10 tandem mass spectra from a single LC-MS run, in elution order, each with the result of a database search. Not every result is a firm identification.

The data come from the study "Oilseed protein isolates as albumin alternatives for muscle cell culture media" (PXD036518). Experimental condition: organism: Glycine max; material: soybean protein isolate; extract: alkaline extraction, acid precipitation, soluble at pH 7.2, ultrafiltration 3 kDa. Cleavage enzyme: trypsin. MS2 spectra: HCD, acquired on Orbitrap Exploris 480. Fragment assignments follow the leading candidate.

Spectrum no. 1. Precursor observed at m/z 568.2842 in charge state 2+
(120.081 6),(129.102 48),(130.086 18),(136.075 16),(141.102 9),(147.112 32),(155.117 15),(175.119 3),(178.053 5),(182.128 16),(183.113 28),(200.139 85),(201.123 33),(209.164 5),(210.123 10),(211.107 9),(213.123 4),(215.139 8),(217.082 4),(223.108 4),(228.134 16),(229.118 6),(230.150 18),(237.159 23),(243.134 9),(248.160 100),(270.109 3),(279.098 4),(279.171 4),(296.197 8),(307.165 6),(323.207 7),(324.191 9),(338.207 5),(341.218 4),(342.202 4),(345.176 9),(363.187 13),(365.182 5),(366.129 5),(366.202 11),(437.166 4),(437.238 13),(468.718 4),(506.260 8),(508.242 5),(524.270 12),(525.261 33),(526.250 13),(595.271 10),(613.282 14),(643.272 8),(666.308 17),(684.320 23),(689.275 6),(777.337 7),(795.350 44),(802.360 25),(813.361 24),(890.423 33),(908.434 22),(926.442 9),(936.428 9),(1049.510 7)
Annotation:
147.112	y1 +K
248.160	y2 +T
363.187	y3 +D
526.250	y4 +Y
613.282	y5 +S
684.320	y6 +A
795.350	y7 +E(-h2o)
908.434	y8 +L
228.134	b2 +NI
341.218	b3 +L
129.102	y1-H2O
130.086	y1-NH3
230.150	y2-H2O
345.176	y3-H2O
508.242	y4-H2O
595.271	y5-H2O
666.308	y6-H2O
777.337	y7-H2O
890.423	y8-H2O
210.123	b2-H2O
211.107	b2-NH3
323.207	b3-H2O
324.191	b3-NH3
506.260	b5-NH3
200.139	a2
217.082	int(DT)
270.109	int(E(-h2o)AS)
279.098	int(YD)
338.207	int(ILE(-h2o))
366.129	int(SYD)
437.166	int(ASYD)
136.075	immonium Y
Top candidate: NILE(-h2o)ASYDTK [high]
Elemental formula: C50H78N12O18 | Calculated mass: 1134.5557 Da

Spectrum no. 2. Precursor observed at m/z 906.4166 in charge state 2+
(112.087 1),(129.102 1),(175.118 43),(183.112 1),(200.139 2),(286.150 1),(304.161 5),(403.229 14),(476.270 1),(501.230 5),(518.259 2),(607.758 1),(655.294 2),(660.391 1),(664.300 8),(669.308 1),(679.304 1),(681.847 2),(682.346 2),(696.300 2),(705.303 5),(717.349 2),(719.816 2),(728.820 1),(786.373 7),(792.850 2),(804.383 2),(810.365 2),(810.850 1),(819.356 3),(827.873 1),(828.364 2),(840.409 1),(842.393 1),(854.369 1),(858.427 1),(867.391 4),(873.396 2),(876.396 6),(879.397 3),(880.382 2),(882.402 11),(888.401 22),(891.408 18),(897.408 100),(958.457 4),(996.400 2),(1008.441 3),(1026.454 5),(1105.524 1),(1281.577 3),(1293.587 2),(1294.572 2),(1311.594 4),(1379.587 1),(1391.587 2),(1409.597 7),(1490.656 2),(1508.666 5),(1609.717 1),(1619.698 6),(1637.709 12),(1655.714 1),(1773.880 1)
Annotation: none made
Top candidate: no peptide assigned

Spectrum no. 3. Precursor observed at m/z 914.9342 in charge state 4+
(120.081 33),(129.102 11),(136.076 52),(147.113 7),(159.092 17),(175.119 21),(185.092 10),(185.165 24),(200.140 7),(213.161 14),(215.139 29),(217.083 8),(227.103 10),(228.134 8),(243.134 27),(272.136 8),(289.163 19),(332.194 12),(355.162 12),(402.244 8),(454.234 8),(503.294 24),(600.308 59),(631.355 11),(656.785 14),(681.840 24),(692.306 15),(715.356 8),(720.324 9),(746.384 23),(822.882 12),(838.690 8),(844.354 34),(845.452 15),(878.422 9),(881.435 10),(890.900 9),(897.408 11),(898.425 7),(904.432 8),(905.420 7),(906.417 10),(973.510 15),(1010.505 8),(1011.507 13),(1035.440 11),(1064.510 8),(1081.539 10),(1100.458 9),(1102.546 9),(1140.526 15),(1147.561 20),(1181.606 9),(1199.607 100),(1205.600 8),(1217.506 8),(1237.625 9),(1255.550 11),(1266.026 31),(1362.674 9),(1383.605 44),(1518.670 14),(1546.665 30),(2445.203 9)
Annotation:
175.119	y1 +R
289.163	y2 +N
402.244	y3 +L
503.294	y4 +T
1010.505	y8
1081.539	y9 +A
1237.625	y11 +GV
1147.561	y20^2+
243.134	b2 +IE
720.324	b7
272.136	y2-NH3
1064.510	y9-NH3
215.139	a2
228.134	int(AGV)
120.081	immonium F
159.092	immonium W
Top candidate: IESEGGFIETWNPNNKPFQC(cam)AGVALSRC(triox)TLNR [very low]

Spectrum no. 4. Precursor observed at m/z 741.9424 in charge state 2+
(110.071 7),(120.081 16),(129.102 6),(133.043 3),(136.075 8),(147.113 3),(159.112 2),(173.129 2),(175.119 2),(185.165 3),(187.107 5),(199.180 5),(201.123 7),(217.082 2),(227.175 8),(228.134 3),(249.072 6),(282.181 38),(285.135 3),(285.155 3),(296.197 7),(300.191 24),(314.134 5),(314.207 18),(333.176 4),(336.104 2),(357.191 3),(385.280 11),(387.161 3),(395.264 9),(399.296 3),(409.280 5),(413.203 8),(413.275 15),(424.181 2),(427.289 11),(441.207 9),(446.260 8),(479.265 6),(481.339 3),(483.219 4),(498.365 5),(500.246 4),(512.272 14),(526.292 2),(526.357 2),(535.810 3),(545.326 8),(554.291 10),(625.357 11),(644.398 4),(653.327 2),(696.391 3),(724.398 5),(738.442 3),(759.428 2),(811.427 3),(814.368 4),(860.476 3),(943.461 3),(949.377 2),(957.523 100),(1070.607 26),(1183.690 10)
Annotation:
147.113	y1 +K
333.176	y3 +AD
446.260	y4 +I
545.326	y5 +V
644.398	y6 +V
759.428	y7 +D
860.476	y8 +T
957.523	y9 +P
479.265	y9^2+
1070.607	y10 +L
535.810	y10^2+
1183.690	y11 +L
187.107	b2 +VS
300.191	b3 +L
413.275	b4 +L
526.357	b5 +L
129.102	y1-H2O
282.181	b3-H2O
395.264	b4-H2O
159.112	a2
385.280	a4
498.365	a5
173.129	int(SL-CO)
199.180	int(LL-CO)
201.123	int(SL)
217.082	int(TD)
227.175	int(LL)
296.197	int(SLL-H2O)
314.134	int(PTD)
314.207	int(SLL)
413.203	int(PTDV)
427.289	int(SLLL)
512.272	int(PTDVV)
625.357	int(PTDVVI)
Top candidate: VSLLLPTDVVIADK [very high]
Elemental formula: C68H119N15O21 | Calculated mass: 1481.8705 Da | Termini: one end was not made by the enzyme

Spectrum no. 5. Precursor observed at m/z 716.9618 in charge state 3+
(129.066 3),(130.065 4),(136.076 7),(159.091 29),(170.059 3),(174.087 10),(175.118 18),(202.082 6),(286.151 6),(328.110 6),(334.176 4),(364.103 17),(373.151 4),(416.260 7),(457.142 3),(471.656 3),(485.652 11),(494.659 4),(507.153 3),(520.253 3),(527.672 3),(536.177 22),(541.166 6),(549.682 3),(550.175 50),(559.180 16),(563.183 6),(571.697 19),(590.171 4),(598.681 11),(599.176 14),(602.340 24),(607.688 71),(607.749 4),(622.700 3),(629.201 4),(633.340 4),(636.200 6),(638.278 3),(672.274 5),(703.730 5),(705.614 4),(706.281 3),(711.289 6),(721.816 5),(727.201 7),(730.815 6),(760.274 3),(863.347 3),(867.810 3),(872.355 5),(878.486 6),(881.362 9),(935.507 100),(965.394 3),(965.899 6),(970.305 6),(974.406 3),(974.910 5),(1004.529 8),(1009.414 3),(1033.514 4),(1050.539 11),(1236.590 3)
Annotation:
175.118	y1 +R
416.260	y3 +IQ
602.340	y4 +W
878.486	y6 +YI
935.507	y7 +G
1050.539	y8 +D
1236.590	y10 +GE
881.362	y14^2+
974.406	y15^2+ +W
202.082	b2 +NS
727.201	b6
970.305	b8 +WG
286.151	y2-NH3
1033.514	y8-NH3
872.355	y14-H2O^2+
965.394	y15-H2O^2+
174.087	a2
711.289	p-NH3^3+
334.176	int(GYI)
373.151	int(WGE)
520.253	int(GYIW)
136.076	immonium Y
159.091	immonium W
965.899	y15-H2O^2+ isotope
974.910	y15^2+ isotope
Top candidate: NSWGEDWGEDGYIWIQR + a calcium ion in place of two protons (+37.947 Da) (site open) [high]
Taxon: Glycine max

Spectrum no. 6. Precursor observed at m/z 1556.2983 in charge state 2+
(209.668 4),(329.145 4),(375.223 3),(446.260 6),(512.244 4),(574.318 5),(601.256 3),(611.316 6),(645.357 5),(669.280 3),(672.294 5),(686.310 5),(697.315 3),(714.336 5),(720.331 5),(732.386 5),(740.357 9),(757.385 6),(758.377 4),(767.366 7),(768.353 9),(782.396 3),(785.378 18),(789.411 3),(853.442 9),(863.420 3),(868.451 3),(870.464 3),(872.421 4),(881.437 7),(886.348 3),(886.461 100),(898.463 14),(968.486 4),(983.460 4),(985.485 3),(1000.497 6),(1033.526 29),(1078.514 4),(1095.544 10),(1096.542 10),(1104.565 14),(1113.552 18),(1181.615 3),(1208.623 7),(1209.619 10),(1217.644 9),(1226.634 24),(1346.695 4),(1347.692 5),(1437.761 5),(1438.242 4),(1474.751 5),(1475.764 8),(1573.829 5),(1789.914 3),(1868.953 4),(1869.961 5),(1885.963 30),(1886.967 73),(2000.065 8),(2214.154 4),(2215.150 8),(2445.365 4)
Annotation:
375.223	y3 +VEK
446.260	y4 +A
574.318	y5 +Q
645.357	y6 +A
732.386	y7 +S
789.411	y8 +G
886.461	y9 +P
1033.526	y10 +F
1104.565	y11 +A
1217.644	y12 +L
1346.695	y13 +E
1474.751	y14 +Q
1573.829	y15 +V
1885.963	y18 +PSQ
2214.154	y21 +SQI
686.310	b7
785.378	b8 +V
898.463	b9 +I
985.485	b10 +S
1113.552	b11 +Q
1226.634	b12 +I
868.451	y9-H2O
669.280	b7-NH3
767.366	b8-H2O
768.353	b8-NH3
881.437	b9-NH3
1095.544	b11-H2O
1208.623	b12-H2O
1209.619	b12-NH3
757.385	a8
870.464	a9
329.145	int(DNV)
512.244	int(PGSAQA)
1096.542	b11-H2O isotope
1347.692	y13 isotope
1475.764	y14 isotope
2215.150	y21 isotope
Top candidate: LAGSQDNVISQIPSQVQELAFPGSAQAVEK [very high]
Elemental formula: C135H219N37O47 | Calculated mass: 3110.5884 Da | Termini: one end was not made by the enzyme

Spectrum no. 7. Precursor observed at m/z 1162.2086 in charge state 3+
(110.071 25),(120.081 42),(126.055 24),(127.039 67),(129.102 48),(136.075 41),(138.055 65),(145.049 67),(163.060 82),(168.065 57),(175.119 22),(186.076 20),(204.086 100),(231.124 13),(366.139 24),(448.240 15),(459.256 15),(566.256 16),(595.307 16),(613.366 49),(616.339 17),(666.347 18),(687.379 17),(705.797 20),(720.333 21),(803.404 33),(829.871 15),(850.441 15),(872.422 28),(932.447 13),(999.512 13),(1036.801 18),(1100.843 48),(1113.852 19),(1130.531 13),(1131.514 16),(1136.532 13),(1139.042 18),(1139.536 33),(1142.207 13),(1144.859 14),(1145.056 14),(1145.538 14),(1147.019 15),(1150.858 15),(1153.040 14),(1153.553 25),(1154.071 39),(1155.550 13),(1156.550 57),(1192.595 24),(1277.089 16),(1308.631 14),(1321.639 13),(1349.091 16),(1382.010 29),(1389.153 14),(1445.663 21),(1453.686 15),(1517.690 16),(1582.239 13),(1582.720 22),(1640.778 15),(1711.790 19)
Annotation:
448.240	y4
595.307	y5 +F
666.347	y6 +A
803.404	y7 +H
932.447	y8 +E
1192.595	y10 +FL
1321.639	y11 +E
1389.153	y25^2+
1517.690	y27^2+ +QE
829.871	b15^2+
1147.019	b21^2+
1277.089	b23^2+ +FL
1445.663	b26^2+ +EHA
129.102	y1-H2O
110.071	immonium H
120.081	immonium F
Top candidate: GKHQQEEENEGGSILSGFTLEFLEHAFSVDK plus a sodium ion in place of a proton (+21.982 Da), site not determined [low]

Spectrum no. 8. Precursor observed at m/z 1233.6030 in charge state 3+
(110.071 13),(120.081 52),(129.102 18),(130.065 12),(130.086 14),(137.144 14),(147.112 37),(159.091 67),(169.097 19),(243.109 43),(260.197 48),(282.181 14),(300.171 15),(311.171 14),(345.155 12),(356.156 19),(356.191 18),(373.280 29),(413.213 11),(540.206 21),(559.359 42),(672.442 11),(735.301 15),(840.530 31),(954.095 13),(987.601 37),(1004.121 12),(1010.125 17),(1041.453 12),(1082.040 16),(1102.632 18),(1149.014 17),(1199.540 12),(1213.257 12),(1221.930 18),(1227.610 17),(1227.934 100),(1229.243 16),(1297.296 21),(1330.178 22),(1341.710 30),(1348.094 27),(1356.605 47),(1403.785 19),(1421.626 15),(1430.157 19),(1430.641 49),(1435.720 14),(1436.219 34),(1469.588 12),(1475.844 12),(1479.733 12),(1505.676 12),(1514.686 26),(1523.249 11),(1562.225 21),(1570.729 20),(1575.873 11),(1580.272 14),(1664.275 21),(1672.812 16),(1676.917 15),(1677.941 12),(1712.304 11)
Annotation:
147.112	y1 +K
260.197	y2 +L
373.280	y3 +L
559.359	y4 +W
672.442	y5 +L
840.530	y7 +PA
987.601	y8 +F
1102.632	y9 +D
1403.785	y12 +TSL
1575.873	y14 +TA
1676.917	y15 +T
1435.720	y26^2+
243.109	b2 +QN
356.191	b3 +I
413.213	b4 +G
1469.588	b13
129.102	y1-H2O
130.086	y1-NH3
1227.610	p-H2O^3+
1227.934	p-NH3^3+
169.097	int(PA)
282.181	int(PAL)
300.171	int(LW)
120.081	immonium F
159.091	immonium W
1436.219	y26^2+ isotope
Top candidate: QNIGQNSSPDIYNPQAGSITTATSLDFPALWLLK and a calcium ion in place of two protons (+37.947 Da), position not fixed by the fragments [low]

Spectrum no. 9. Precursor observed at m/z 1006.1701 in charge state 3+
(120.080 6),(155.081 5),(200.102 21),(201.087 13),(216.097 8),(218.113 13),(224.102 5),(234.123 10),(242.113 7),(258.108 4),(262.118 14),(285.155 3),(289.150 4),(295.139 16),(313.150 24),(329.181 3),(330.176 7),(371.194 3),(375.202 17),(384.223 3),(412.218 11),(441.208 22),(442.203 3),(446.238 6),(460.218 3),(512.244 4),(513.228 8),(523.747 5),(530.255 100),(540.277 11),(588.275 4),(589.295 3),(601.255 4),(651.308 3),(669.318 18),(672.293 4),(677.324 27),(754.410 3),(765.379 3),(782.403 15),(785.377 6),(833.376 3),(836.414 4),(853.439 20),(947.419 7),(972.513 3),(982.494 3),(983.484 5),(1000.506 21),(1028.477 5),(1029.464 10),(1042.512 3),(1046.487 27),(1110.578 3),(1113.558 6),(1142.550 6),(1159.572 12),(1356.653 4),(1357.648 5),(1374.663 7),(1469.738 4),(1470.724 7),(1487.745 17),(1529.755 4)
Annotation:
218.113	y2 +QA
289.150	y3 +A
530.255	y6 +PGS
677.324	y7 +F
1529.755	y15
262.118	b2 +NF
375.202	b3 +L
446.238	b4 +A
833.376	b8
947.419	b9 +N
1046.487	b10 +V
1159.572	b11 +I
1374.663	b13 +SQ
1487.745	b14 +I
200.102	y2-H2O
201.087	y2-NH3
512.244	y6-H2O
513.228	y6-NH3
1028.477	b10-H2O
1029.464	b10-NH3
1142.550	b11-NH3
1356.653	b13-H2O
1469.738	b14-H2O
1470.724	b14-NH3
234.123	a2
155.081	int(PG)
216.097	int(SQ)
224.102	int(PGS-H2O)
242.113	int(PGS)
258.108	int(QE)
295.139	int(PSQ-H2O)
313.150	int(PSQ)
329.181	int(ISQ)
371.194	int(QEL)
412.218	int(PSQV)
441.208	int(PGSAQ)
540.277	int(PSQVQ)
669.318	int(PSQVQE)
120.080	immonium F
1357.648	b13-H2O isotope
Top candidate: NFLAGSQDNVISQIPSQVQELAFPGSAQA [high]
Elemental formula: C132H206N36O45 | Calculated mass: 3015.4938 Da | Termini: one end was not made by the enzyme

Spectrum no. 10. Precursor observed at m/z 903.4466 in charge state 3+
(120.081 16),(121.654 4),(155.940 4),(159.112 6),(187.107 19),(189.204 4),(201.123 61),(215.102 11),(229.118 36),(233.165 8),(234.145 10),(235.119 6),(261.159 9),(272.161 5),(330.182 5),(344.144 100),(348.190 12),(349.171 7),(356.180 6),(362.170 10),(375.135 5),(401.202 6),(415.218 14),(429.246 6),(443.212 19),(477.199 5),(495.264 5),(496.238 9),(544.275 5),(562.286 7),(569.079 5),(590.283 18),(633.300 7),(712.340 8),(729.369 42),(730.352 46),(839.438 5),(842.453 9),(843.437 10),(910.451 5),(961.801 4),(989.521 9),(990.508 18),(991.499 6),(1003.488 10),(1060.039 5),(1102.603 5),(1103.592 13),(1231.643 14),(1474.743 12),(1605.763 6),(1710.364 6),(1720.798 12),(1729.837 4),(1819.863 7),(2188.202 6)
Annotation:
234.145	y2 +SK
349.171	y3 +N(deam)
496.238	y4 +F
633.300	y5 +H
730.352	y6 +P
843.437	y7 +L
990.508	y8 +F
1103.592	y9 +L
1231.643	y11 +GA
1474.743	y13 +NE
1720.798	y15 +DM
1819.863	y16 +V
910.451	y16^2+
1003.488	y18^2+ +SV
1060.039	y19^2+ +L
229.118	b2 +DL
344.144	b3 +D
443.212	b4 +V
590.283	b5 +F
1605.763	b15
712.340	y6-H2O
729.369	y13-NH3^2+
201.123	a2
415.218	a4
562.286	a5
159.112	int(SV-CO)
187.107	int(SV)
215.102	int(DV)
233.165	int(FL-CO)
235.119	int(PH)
261.159	int(FL)
330.182	int(FLS-H2O)
348.190	int(FLS)
362.170	int(DVF)
375.135	int(MNE)
401.202	int(SVVD)
120.081	immonium F
Top candidate: DLDVFLSVVDMNEGALFLPHFN(deam)SK [high]
Elemental formula: C124H186N28O38S | Calculated mass: 2707.3204 Da